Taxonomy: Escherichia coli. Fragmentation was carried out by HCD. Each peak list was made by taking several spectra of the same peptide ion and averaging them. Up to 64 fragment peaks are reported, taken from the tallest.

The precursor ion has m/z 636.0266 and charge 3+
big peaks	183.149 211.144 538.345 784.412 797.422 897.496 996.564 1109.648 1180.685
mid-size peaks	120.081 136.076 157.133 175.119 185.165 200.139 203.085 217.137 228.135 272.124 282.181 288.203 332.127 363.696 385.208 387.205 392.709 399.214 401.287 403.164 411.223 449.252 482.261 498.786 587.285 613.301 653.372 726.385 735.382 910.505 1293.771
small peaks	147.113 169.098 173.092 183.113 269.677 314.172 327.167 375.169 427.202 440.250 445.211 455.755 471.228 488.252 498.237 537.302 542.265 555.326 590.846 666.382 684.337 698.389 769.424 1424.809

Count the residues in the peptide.
Residue count: 17.

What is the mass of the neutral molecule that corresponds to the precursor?
Result 1905.058 Da; calc: (m/z − 1.00728) × 3.

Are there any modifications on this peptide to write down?
No, none to report.

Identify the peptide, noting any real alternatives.
PIAEAMLAIVLMDHLLR
Confidence: 99%
Other candidates: -

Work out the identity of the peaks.
y1	175.12
a2	183.15
internal AM	203.09
b2	211.14
y4++	269.68
internal AEA	272.12
b3	282.18
y2	288.20
internal IAE	314.17
internal EAM	332.13
internal IAEA	385.21
internal AMLA	387.21
y6++	392.71
y3	401.29
internal AEAM	403.16
b4	411.22
y7-H2O++	440.25
internal EAML	445.21
y7++	449.25
b5	482.26
y8++	498.79
y4	538.35
y9++	555.33
y10++	590.85
b6	613.30
y5	653.37
a7	698.39
b7	726.39
a8	769.42
y6	784.41
b8	797.42
y7	897.50
b9	910.51
y8	996.56
y9	1109.65
y10	1180.69
y11	1293.77
y12	1424.81